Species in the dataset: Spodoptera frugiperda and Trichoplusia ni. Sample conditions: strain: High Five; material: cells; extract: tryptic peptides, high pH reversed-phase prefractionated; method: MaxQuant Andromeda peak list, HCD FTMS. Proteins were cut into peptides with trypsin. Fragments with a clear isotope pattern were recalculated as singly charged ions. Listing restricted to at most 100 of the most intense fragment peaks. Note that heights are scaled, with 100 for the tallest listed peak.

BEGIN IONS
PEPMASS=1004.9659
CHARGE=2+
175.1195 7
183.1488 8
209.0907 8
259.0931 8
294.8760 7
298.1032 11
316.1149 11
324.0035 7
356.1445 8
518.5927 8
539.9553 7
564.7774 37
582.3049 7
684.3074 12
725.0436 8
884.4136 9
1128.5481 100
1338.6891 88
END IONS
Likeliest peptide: EPEEGEPIPFSIHEQDR (prob. 90%)
Mods: none | Molecular formula: C87H129N23O32 | Species: Trichoplusia ni | Observed mass: 2007.917 Da | Stretches of unproven order: E1-E3, E4-E6, P7-I8, P9-I12, H13-D16
Fragment annotation: 175.1195 -> y1, 209.0907 -> b2-H2O, 259.0931 -> internal EE, 298.1032 -> internal EEG-H2O, 316.1149 -> internal EEG, 356.1445 -> b3, 564.7774 -> y9(2+), 582.3049 -> internal PFSIH, 684.3074 -> y5, 1128.5481 -> y9, 1338.6891 -> y11